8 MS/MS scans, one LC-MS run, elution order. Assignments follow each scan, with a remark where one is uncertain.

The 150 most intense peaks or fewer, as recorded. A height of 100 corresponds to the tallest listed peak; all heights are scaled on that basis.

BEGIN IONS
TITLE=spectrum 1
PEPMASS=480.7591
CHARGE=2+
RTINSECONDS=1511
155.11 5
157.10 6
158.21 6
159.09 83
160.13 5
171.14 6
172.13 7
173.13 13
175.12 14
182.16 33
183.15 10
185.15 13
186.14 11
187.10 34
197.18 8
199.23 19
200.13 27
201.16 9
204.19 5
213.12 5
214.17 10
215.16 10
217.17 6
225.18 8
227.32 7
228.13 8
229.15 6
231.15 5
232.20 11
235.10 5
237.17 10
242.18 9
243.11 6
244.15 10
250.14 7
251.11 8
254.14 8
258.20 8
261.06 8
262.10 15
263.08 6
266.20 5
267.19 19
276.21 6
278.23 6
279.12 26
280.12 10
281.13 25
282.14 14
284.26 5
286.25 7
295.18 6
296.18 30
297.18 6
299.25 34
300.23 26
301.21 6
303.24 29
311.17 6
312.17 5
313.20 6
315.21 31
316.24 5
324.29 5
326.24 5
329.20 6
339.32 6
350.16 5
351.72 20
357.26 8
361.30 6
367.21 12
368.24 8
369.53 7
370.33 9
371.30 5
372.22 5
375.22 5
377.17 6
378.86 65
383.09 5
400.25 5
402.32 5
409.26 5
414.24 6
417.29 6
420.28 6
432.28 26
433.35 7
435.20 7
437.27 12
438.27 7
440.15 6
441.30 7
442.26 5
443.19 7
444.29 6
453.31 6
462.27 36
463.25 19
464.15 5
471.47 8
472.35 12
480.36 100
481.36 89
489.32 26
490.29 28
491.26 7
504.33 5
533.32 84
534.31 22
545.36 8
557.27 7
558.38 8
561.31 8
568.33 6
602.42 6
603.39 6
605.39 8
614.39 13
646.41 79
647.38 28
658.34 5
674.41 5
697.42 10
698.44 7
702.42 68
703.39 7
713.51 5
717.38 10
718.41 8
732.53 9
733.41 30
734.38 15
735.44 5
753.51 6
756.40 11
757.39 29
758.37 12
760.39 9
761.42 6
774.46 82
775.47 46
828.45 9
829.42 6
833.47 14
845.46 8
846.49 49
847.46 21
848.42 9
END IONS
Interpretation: SVQLTEAGR - 99%
Mods: none
Formula: C39H69N13O15
Error: +0.0 ppm
Bond coverage: 7 of 8
Peak identities: 159.09 (a2+) | 175.12 (y1+) | 187.10 (b2+) | 214.17 (y2-H2O+) | 215.16 (y2-NH3+) | 232.20 (y2+) | 267.19 (y5++) | 303.24 (y3+) | 315.21 (b3+) | 414.24 (y4-H2O+) | 432.28 (y4+) | 433.35 (y4+ isotope) | 533.32 (y5+) | 534.31 (y5+ isotope) | 646.41 (y6+) | 647.38 (y6+ isotope) | 658.34 (b6+) | 756.40 (y7-H2O+) | 774.46 (y7+) | 775.47 (y7+ isotope)

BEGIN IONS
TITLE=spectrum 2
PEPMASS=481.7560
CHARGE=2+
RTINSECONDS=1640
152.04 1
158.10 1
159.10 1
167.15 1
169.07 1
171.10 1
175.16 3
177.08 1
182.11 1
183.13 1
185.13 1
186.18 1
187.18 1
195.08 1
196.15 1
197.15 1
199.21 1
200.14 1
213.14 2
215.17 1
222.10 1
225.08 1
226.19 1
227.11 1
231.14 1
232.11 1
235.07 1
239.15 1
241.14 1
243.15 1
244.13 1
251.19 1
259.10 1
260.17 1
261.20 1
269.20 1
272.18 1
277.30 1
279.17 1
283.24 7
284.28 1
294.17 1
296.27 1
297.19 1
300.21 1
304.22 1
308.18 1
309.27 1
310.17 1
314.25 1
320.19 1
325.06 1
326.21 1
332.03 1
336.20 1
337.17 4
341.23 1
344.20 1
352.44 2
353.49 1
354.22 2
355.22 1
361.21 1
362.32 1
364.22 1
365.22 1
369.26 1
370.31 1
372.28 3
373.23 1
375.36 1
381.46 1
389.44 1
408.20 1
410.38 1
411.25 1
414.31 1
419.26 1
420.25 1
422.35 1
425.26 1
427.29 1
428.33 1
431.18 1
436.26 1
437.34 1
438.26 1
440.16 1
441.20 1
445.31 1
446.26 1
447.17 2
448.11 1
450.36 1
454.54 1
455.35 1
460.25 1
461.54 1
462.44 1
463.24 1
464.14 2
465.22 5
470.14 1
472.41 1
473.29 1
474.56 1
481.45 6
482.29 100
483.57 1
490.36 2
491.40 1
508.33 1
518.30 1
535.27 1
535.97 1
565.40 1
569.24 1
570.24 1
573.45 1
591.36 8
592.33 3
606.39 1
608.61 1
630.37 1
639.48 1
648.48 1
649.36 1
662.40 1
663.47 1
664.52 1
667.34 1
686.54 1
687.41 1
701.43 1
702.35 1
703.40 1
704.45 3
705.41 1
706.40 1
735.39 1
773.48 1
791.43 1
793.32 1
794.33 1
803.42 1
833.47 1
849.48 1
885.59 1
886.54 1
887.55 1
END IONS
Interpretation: EEITETLK - 85%
Mods: none
Formula: C41H71N9O17
Error: +0.7 ppm
Bond coverage: 6 of 7
Peak identities: 231.14 (a2+) | 241.14 (b2-H2O+) | 243.15 (y2-NH3+) | 259.10 (b2+) | 354.22 (b3-H2O+) | 355.22 (b3-H2O+ isotope) | 361.21 (y3+) | 372.28 (b3+) | 373.23 (b3+ isotope) | 490.36 (y4+) | 491.40 (y4+ isotope) | 591.36 (y5+) | 592.33 (y5+ isotope) | 687.41 (y6-NH3+) | 703.40 (b6+) | 704.45 (y6+) | 705.41 (y6+ isotope) | 833.47 (y7+)

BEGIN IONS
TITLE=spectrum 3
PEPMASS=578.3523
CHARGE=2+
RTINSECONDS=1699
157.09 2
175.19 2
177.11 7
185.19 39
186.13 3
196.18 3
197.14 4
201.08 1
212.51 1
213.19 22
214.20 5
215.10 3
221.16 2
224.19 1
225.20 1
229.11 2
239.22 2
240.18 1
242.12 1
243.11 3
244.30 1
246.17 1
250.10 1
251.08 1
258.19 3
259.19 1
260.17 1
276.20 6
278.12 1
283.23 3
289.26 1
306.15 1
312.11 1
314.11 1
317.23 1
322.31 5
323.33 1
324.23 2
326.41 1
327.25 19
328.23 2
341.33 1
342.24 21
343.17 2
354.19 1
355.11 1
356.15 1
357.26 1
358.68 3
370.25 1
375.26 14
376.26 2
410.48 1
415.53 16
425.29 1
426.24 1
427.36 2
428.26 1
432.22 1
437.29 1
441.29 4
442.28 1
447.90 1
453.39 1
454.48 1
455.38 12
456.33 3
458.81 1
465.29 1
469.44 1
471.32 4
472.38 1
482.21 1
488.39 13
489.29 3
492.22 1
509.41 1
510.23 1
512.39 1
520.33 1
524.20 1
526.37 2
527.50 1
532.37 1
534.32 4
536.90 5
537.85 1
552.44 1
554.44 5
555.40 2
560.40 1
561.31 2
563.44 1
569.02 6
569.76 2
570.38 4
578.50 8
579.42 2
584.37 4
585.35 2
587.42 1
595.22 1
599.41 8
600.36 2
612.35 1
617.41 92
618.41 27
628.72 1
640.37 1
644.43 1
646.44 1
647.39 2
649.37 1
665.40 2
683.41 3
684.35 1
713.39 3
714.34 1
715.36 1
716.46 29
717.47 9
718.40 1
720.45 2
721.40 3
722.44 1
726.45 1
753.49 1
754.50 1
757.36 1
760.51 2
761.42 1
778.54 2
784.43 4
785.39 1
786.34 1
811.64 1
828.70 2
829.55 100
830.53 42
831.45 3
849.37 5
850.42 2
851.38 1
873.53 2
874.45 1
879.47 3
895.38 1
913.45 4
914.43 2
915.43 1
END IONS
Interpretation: no reliable match

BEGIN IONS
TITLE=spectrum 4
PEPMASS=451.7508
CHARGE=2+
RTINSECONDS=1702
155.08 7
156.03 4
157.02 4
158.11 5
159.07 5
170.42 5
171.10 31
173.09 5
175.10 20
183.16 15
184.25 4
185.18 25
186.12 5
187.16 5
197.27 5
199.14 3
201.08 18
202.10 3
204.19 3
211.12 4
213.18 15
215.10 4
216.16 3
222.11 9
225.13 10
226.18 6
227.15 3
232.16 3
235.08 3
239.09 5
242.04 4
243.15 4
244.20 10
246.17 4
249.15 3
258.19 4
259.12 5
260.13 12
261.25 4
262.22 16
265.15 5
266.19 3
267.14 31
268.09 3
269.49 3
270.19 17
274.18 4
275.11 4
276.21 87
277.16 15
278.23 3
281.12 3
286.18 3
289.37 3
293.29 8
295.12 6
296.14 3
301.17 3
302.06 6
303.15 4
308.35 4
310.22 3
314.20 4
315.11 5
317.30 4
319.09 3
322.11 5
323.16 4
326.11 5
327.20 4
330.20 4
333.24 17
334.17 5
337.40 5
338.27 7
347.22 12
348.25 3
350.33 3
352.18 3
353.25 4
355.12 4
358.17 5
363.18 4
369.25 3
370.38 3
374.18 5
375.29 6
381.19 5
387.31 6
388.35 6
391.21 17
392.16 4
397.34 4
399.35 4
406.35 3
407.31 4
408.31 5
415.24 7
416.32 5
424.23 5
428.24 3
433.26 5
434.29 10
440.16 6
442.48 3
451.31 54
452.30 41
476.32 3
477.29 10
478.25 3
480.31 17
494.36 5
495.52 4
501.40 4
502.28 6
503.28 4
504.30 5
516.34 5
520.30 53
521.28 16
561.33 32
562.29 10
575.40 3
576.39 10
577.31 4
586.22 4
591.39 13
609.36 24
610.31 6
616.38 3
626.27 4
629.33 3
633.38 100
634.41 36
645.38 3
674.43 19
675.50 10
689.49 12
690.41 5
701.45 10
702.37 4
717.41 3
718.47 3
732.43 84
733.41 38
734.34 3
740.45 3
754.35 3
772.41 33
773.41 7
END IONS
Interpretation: GIVLEDTR - 95%
Mods: none
Formula: C38H67N11O14
Error: +0.2 ppm
Bond coverage: 6 of 7
Peak identities: 171.10 (b2+) | 175.10 (y1+) | 270.19 (b3+) | 276.21 (y2+) | 391.21 (y3+) | 392.16 (y3+ isotope) | 494.36 (b5-H2O+) | 502.28 (y4-H2O+) | 520.30 (y4+) | 521.28 (y4+ isotope) | 609.36 (b6-H2O+) | 610.31 (b6-H2O+ isotope) | 633.38 (y5+) | 634.41 (y5+ isotope) | 732.43 (y6+) | 733.41 (y6+ isotope)

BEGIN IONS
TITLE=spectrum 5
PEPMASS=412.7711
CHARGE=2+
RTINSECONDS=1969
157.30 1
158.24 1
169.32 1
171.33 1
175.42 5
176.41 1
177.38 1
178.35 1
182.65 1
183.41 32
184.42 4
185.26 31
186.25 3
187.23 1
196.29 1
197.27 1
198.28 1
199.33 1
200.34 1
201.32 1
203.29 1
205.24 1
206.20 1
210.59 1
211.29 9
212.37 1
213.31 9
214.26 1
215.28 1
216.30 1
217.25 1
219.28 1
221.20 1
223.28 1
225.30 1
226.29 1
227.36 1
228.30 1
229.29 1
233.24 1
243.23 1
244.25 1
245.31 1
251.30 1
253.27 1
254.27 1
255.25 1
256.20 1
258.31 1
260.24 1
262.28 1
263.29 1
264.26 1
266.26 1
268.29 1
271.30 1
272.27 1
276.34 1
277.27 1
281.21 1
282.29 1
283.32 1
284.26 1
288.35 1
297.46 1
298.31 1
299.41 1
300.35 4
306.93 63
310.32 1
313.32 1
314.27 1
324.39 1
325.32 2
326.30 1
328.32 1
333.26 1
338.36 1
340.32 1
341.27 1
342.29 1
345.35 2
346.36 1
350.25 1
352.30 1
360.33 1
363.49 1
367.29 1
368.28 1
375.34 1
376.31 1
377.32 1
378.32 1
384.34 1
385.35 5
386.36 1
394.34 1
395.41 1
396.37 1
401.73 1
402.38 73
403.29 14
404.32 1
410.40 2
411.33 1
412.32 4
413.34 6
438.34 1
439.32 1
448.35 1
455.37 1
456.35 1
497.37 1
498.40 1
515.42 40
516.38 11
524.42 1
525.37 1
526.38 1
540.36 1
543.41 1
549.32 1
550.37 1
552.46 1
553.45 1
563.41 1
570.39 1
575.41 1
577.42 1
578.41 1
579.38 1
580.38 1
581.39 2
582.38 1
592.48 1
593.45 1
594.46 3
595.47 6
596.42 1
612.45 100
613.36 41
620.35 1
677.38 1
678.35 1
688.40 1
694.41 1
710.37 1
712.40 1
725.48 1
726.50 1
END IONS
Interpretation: VLPIGGLR - 95%
Mods: none
Formula: C38H69N11O9
Error: -0.4 ppm
Bond coverage: 4 of 7
Peak identities: 175.42 (y1+) | 185.26 (a2+) | 213.31 (b2+) | 306.93 (y6++) | 385.35 (y4-NH3+) | 386.36 (y4-NH3+ isotope) | 402.38 (y4+) | 403.29 (y4+ isotope) | 515.42 (y5+) | 516.38 (y5+ isotope) | 594.46 (y6-H2O+) | 595.47 (y6-NH3+) | 596.42 (y6-NH3+ isotope) | 612.45 (y6+) | 613.36 (y6+ isotope)

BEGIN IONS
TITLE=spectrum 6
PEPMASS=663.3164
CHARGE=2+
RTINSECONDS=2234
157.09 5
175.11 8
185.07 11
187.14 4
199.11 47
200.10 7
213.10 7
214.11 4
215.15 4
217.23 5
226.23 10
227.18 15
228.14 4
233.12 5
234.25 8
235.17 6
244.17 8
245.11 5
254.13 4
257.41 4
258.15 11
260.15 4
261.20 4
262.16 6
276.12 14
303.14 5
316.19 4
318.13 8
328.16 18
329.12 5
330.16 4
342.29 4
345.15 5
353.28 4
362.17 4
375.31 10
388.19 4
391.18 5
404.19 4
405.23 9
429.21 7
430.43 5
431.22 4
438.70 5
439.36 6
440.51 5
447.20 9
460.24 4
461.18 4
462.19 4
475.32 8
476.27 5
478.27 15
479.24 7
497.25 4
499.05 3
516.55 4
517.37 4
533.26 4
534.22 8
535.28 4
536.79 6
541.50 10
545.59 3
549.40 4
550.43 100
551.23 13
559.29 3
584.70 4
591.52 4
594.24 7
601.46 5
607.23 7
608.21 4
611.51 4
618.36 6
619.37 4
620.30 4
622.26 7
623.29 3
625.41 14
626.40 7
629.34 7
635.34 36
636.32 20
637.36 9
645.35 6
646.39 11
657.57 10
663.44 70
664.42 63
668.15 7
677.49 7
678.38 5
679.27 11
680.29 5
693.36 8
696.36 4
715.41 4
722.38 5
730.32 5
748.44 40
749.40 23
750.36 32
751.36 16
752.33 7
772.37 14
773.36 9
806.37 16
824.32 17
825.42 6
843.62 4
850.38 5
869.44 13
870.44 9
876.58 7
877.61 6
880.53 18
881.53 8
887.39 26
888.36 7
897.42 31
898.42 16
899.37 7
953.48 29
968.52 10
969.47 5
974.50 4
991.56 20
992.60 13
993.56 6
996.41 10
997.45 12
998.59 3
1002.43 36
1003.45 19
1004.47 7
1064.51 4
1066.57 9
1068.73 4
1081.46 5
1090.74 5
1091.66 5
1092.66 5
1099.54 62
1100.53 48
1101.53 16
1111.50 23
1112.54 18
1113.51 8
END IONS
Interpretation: LLPDDFFSDEK - 99%
Mods: none
Formula: C61H88N12O21
Error: -0.3 ppm
Bond coverage: 8 of 10
Peak identities: 199.11 (a2+) | 227.18 (b2+) | 258.15 (y2-H2O+) | 276.12 (y2+) | 391.18 (y3+) | 439.36 (b4+) | 478.27 (y4+) | 550.43 (y9++) | 625.41 (y5+) | 626.40 (y5+ isotope) | 772.37 (y6+) | 869.44 (y7-H2O+) | 870.44 (y7-H2O+ isotope) | 887.39 (y7+) | 888.36 (y7+ isotope) | 1002.43 (y8+) | 1003.45 (y8+ isotope) | 1081.46 (y9-H2O+) | 1099.54 (y9+) | 1100.53 (y9+ isotope)

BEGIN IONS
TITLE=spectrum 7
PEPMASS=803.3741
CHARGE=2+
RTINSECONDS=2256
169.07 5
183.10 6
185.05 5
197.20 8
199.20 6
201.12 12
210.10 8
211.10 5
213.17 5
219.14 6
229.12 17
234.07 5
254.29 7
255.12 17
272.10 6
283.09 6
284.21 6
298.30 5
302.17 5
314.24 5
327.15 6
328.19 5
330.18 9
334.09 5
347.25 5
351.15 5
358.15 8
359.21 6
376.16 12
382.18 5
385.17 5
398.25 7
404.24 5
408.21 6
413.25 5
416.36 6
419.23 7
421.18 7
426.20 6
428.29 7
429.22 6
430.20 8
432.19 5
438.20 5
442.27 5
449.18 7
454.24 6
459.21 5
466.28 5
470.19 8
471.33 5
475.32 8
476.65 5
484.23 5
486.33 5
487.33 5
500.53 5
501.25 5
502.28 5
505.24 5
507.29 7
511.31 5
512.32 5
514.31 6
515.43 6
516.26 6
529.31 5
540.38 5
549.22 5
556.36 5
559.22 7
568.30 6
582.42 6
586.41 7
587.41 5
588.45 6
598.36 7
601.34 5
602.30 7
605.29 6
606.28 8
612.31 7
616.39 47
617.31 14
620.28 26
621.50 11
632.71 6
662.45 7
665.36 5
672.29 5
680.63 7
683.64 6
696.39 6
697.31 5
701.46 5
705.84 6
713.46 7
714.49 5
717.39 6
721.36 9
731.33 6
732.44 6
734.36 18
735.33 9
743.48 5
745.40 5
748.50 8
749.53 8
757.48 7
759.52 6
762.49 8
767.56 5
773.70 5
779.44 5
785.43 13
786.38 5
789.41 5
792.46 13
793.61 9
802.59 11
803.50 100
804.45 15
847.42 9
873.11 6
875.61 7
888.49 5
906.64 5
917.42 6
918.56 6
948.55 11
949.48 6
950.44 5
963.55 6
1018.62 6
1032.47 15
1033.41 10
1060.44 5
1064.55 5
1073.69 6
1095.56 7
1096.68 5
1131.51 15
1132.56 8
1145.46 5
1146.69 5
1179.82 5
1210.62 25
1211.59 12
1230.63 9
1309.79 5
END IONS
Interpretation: EVFVVDWDPGDAEK - 80%
Peak identities: 201.12 (a2+) | 229.12 (b2+) | 330.18 (y3-NH3+) | 347.25 (y3+) | 376.16 (b3+) | 475.32 (b4+) | 501.25 (y5-H2O+) | 556.36 (b5-H2O+) | 598.36 (y6-H2O+) | 616.39 (y6+) | 617.31 (y6+ isotope) | 731.33 (y7+) | 917.42 (y8+) | 1032.47 (y9+) | 1033.41 (y9+ isotope) | 1131.51 (y10+) | 1132.56 (y10+ isotope) | 1230.63 (y11+)

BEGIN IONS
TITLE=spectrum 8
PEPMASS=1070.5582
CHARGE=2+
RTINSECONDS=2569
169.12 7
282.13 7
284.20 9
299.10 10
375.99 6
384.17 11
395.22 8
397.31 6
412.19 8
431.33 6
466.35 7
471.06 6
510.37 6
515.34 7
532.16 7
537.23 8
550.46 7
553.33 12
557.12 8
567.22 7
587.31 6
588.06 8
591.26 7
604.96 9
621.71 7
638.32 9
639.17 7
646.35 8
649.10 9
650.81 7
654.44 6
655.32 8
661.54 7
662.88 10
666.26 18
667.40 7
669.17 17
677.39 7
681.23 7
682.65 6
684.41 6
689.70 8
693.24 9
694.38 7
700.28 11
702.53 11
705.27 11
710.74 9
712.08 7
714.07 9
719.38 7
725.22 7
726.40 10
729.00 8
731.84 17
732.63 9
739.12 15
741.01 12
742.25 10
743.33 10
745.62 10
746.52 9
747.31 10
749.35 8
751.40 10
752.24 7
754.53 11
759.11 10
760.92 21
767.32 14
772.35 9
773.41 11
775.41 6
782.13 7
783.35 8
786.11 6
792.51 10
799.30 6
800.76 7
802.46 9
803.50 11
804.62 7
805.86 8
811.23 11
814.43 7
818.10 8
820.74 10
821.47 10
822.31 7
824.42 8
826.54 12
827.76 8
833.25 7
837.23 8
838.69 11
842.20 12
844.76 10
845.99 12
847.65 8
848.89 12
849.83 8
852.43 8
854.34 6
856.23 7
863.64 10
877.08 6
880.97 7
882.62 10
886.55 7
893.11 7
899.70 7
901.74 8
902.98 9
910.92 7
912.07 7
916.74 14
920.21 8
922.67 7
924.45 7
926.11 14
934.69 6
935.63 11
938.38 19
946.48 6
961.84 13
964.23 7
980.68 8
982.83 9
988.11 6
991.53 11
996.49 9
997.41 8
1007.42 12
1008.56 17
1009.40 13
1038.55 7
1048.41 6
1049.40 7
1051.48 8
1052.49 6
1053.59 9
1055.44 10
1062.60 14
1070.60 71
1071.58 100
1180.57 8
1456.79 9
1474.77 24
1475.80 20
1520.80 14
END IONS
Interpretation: unidentified

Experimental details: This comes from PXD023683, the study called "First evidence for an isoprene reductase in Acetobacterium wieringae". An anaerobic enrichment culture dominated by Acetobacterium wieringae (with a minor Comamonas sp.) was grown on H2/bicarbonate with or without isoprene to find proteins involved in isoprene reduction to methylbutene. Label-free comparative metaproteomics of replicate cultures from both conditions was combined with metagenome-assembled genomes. The sample: organism: enrichment culture (Acetobacterium wieringae and Comamonas sp.); material: cells; medium: H2/bicarbonate minimal medium; treatment: isoprene; time: 10 days. Enzyme: trypsin. How were the spectra acquired? On Orbitrap Fusion Lumos, using HCD. Fragment tolerance: 0.5 m/z.